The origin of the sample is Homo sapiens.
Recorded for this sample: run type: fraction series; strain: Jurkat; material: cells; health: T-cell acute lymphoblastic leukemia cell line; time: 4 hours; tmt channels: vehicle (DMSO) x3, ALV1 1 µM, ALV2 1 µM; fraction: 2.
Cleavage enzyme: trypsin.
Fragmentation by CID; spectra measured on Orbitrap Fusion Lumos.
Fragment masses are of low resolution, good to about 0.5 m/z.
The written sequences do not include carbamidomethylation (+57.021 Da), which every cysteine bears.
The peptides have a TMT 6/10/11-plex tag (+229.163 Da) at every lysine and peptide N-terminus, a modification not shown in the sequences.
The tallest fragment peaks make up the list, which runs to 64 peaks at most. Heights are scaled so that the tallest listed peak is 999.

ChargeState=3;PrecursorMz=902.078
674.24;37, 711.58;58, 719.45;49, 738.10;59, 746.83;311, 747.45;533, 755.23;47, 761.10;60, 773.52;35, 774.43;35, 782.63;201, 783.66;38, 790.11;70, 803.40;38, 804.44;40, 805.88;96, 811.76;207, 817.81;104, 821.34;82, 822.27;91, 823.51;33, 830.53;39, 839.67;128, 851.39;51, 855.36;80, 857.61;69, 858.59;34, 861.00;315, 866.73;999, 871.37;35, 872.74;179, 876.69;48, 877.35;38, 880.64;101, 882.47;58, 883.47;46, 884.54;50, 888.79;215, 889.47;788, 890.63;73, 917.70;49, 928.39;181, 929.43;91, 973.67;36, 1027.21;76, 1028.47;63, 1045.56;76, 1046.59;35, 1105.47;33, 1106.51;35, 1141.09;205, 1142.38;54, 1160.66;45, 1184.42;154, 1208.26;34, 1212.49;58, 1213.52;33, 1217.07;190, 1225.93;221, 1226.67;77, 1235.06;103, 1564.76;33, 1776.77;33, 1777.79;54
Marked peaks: 871.37 -> y7, 928.39 -> y8, 1027.21 -> y9, 1212.49 -> y11, 882.47 -> b5, 1045.56 -> b6, 746.83 -> b10^2, 782.63 -> b11^2, 839.67 -> b12^2, 1776.77 -> b13, 888.79 -> b13^2, 1184.42 -> b18^2, 821.34 -> y15-18^2, 1142.38 -> b7-18, 1225.93 -> b19-18^2 or b19-17^2, 929.43 -> y8 M+1, 1046.59 -> b6 M+1, 1213.52 -> y11 M+1
Leading candidate: VYINYYDM[+15.9949]NAANVGW[+31.9898]NNSTFA, very low
Observed mass: 2703.212 Da